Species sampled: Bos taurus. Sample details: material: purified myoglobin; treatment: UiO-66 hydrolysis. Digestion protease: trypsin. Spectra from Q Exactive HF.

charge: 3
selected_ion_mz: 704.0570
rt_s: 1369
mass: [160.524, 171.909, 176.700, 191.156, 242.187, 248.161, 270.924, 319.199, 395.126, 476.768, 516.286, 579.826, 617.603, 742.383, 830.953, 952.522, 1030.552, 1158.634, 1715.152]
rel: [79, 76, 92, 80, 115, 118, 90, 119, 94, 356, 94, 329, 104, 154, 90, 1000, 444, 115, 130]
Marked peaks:
y2	248.161
y3	319.199
y7	742.383
y9	952.522
y9^2	476.768
b9	1030.552
b10	1158.634
b10^2	579.826
LK internal	242.187
Candidate: KKGHHEAELKPLAQSHATK - very likely
Calculated monoisotopic mass: 2109.1443 Da
Protein match: Myoglobin (MB, P68082)
Position in protein: 79-97
Taxon: Equus caballus
Order not fixed by the main ion series: K1-L9, P11-L12, A13-H16, T18-K19